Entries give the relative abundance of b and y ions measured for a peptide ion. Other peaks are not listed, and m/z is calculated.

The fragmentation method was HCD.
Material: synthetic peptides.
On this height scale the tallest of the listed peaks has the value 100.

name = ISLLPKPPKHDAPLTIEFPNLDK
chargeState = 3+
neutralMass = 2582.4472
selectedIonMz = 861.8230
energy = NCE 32
1472.763 : 9 [y13]
1357.736 : 22 [y12]
1297.763 : 12 [b12]
1286.699 : 33 [y11]
1192.173 : 6 [y21^2]
1189.646 : 6 [y10]
1079.089 : 59 [y19^2]
1076.562 : 28 [y9]
1030.562 : 9 [y18^2]
975.515 : 8 [y8]
966.515 : 100 [y17^2]
926.041 : 8 [b17^2]
805.415 : 19 [y14^2]
804.977 : 6 [b15^2]
733.388 : 25 [y6]
613.866 : 6 [b11^2]
586.320 : 53 [y5]
427.292 : 8 [b4]
375.224 : 11 [y3]
314.207 : 45 [b3]
262.140 : 9 [y2]
201.123 : 34 [b2]
147.113 : 12 [y1]

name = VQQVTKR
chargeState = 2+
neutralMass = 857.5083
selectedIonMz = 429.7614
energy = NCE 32
759.447 : 16 [y6]
631.389 : 100 [y5]
503.330 : 29 [y4]
404.262 : 22 [y3]
380.227 : 7 [y6^2]
356.193 : 8 [b3]
316.198 : 2 [y5^2]
303.214 : 5 [y2]
228.134 : 26 [b2]
175.119 : 24 [y1]

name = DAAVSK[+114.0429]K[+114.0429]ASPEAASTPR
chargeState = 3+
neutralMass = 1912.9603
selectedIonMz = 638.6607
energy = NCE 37
1228.628 : 16 [y11]
1086.554 : 1 [b9]
999.522 : 1 [b8]
986.490 : 42 [y10]
915.453 : 42 [y9]
828.937 : 2 [y14^2]
828.421 : 90 [y8]
779.403 : 8 [y13^2]
735.887 : 6 [y12^2]
731.368 : 33 [y7]
686.347 : 1 [b6]
614.818 : 3 [y11^2]
602.326 : 69 [y6]
531.289 : 35 [y5]
460.251 : 24 [y4]
444.209 : 2 [b5]
414.714 : 23 [y8^2]
373.219 : 6 [y3]
357.177 : 8 [b4]
272.172 : 13 [y2]
258.108 : 84 [b3]
187.071 : 100 [b2]
175.119 : 4 [y1]

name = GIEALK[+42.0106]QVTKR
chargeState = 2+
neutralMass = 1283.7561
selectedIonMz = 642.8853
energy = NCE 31
1114.658 : 42 [y9]
985.615 : 60 [y8]
914.578 : 63 [y7]
881.509 : 5 [b8]
801.494 : 100 [y6]
782.441 : 3 [b7]
654.382 : 7 [b6]
631.389 : 69 [y5]
614.375 : 13 [y10^2]
557.833 : 75 [y9^2]
503.330 : 23 [y4]
493.311 : 56 [y8^2]
484.277 : 13 [b5]
457.793 : 26 [y7^2]
404.262 : 31 [y3]
401.251 : 13 [y6^2]
371.193 : 39 [b4]
303.214 : 11 [y2]
300.155 : 39 [b3]
175.119 : 23 [y1]
171.113 : 49 [b2]

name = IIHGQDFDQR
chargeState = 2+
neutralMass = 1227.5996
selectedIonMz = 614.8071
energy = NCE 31
1002.439 : 26 [y8]
926.437 : 9 [b8]
865.380 : 63 [y7]
808.358 : 9 [y6]
680.300 : 5 [y5]
664.341 : 3 [b6]
565.273 : 8 [y4]
558.265 : 11 [y9^2]
549.314 : 1 [b5]
501.723 : 100 [y8^2]
421.256 : 1 [b4]
418.204 : 1 [y3]
364.234 : 20 [b3]
303.178 : 63 [y2]
227.175 : 2 [b2]
175.119 : 3 [y1]

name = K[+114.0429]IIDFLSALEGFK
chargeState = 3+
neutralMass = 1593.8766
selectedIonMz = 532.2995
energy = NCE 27
1126.578 : 1 [y10]
1002.562 : 5 [b8]
931.525 : 3 [b7]
864.483 : 5 [y8]
844.493 : 15 [b6]
751.398 : 100 [y7]
731.409 : 87 [b5]
664.366 : 26 [y6]
593.329 : 30 [y5]
584.340 : 13 [b4]
480.245 : 14 [y4]
469.313 : 2 [b3]
466.266 : 4 [b7^2]
432.745 : 2 [y8^2]
422.750 : 2 [b6^2]
376.203 : 8 [y7^2]
366.208 : 1 [b5^2]
356.229 : 3 [b2]
351.203 : 10 [y3]
297.168 : 2 [y5^2]
294.181 : 2 [y2]
147.113 : 2 [y1]

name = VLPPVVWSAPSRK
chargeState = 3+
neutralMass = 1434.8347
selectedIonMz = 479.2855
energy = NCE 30
1126.637 : 3 [y10]
1029.584 : 2 [y9]
930.516 : 5 [y8]
831.447 : 9 [y7]
645.368 : 10 [y6]
612.348 : 100 [y11^2]
563.822 : 18 [y10^2]
558.336 : 5 [y5]
515.296 : 2 [y9^2]
487.299 : 29 [y4]
465.761 : 2 [y8^2]
416.227 : 1 [y7^2]
390.246 : 2 [y3]
279.672 : 2 [y5^2]
244.153 : 11 [y4^2]
213.160 : 11 [b2]
147.113 : 3 [y1]

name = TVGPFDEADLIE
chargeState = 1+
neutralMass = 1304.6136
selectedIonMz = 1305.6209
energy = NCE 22
1158.568 : 100 [b11]
1105.505 : 64 [y10]
1048.483 : 13 [y9]
1045.484 : 75 [b10]
932.400 : 46 [b9]
817.373 : 19 [b8]
804.362 : 8 [y7]
746.336 : 11 [b7]

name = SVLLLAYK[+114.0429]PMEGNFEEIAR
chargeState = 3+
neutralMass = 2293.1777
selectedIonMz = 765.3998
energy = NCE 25
1292.594 : 80 [y11]
1195.541 : 4 [y10]
1064.501 : 7 [y9]
1054.546 : 9 [y17^2]
1002.598 : 4 [b8]
998.004 : 15 [y16^2]
941.462 : 33 [y15^2]
935.458 : 15 [y8]
884.920 : 30 [y14^2]
878.437 : 4 [y7]
849.401 : 25 [y13^2]
767.870 : 40 [y12^2]
765.903 : 100 [b13^2]
764.394 : 8 [y6]
646.801 : 29 [y11^2]
617.325 : 8 [y5]
597.397 : 5 [b6]
526.360 : 9 [b5]
488.283 : 6 [y4]
413.276 : 26 [b4]
359.240 : 3 [y3]
300.192 : 44 [b3]
246.156 : 4 [y2]
187.108 : 23 [b2]
175.119 : 3 [y1]

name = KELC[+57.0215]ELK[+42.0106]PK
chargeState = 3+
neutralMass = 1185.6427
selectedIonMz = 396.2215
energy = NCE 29
773.386 : 6 [b6]
660.302 : 22 [b5]
656.398 : 12 [y5]
527.355 : 26 [y4]
414.271 : 68 [y3]
371.229 : 27 [b3]
258.145 : 10 [b2]
244.166 : 100 [y2]
147.113 : 25 [y1]

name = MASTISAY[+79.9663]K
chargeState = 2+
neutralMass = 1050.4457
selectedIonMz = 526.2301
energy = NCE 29
920.412 : 46 [y8]
849.375 : 100 [y7]
762.343 : 29 [y6]
661.296 : 43 [y5]
548.212 : 84 [y4]
461.180 : 18 [y3]
391.165 : 3 [b4]
390.142 : 19 [y2]
331.151 : 2 [y5^2]
290.117 : 11 [b3]
203.085 : 43 [b2]
147.113 : 2 [y1]

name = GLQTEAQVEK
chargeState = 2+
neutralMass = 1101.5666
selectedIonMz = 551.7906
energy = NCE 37
932.468 : 16 [y8]
804.410 : 78 [y7]
703.362 : 42 [y6]
574.320 : 84 [y5]
529.262 : 16 [b5]
503.282 : 34 [y4]
400.219 : 12 [b4]
375.224 : 97 [y3]
299.171 : 44 [b3]
276.155 : 78 [y2]
171.113 : 100 [b2]
147.113 : 75 [y1]

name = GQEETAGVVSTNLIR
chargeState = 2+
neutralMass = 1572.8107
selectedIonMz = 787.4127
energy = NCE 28
1388.738 : 14 [y13]
1259.695 : 17 [y12]
1130.653 : 39 [y11]
1029.605 : 50 [y10]
958.568 : 100 [y9]
901.547 : 20 [y8]
871.416 : 3 [b9]
802.478 : 93 [y7]
772.347 : 10 [b8]
703.410 : 58 [y6]
673.279 : 5 [b7]
616.378 : 13 [y5]
616.257 : 10 [b6]
545.220 : 7 [b5]
515.330 : 6 [y4]
444.173 : 10 [b4]
401.287 : 4 [y3]
315.130 : 27 [b3]
288.203 : 8 [y2]
186.087 : 43 [b2]
175.119 : 13 [y1]

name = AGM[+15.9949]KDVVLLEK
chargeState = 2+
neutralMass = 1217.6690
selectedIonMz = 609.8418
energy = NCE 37
943.582 : 28 [y8]
830.444 : 32 [b8]
815.487 : 65 [y7]
717.360 : 45 [b7]
700.460 : 26 [y6]
618.292 : 33 [b6]
601.392 : 25 [y5]
574.323 : 8 [y10^2]
545.812 : 6 [y9^2]
519.223 : 23 [b5]
502.324 : 47 [y4]
472.295 : 12 [y8^2]
415.726 : 2 [b8^2]
404.196 : 6 [b4]
389.239 : 53 [y3]
276.155 : 68 [y2]
276.101 : 20 [b3]
147.113 : 100 [y1]
129.066 : 10 [b2]